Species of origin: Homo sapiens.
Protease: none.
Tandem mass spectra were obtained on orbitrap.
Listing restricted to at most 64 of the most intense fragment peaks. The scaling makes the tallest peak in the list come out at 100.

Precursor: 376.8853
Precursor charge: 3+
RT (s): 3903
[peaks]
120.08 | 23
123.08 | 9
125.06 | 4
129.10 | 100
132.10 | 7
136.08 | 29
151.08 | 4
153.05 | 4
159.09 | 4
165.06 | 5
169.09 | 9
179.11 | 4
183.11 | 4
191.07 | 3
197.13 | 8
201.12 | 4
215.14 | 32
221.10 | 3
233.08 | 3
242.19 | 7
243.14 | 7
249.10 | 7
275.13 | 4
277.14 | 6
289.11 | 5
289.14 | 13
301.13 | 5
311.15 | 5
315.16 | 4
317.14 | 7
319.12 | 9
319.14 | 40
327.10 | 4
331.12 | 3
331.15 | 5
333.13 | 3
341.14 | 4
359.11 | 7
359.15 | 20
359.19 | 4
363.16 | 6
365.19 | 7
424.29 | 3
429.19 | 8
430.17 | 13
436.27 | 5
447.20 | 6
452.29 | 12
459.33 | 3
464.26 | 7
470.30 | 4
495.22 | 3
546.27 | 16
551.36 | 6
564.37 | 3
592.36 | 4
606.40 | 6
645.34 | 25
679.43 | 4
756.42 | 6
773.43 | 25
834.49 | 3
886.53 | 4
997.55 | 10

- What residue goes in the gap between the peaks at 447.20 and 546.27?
  Delta = 99.07; match: valine (V) (residue mass 99.07).

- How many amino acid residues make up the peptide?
  9 residues in total.

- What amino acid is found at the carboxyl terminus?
  Tyrosine, Y.

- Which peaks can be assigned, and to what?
  319.14 is y2 | 447.20 is y3 | 546.27 is y4 | 645.34 is y5 | 773.43 is y6 | 886.53 is y7 | 243.14 is b2 | 301.13 is y2-H2O | 429.19 is y3-H2O | 430.17 is y3-NH3 | 997.55 is y8-H2O | 215.14 is a2 | 365.19 is internal VQH | 470.30 is internal ELKV | 136.08 is immonium Y

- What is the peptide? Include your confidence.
  IELKVVQHY
Estimated confidence: 99%

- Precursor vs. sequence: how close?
  Calculation gives m/z 376.8852, hence an error of +0.2 ppm.

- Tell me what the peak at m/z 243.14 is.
  That peak, m/z 243.14, is b2: the first 2 residues (IE), charge 1+.

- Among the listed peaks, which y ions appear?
  y2, y3, y4, y5, y6 and y7.

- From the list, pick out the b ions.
  b2.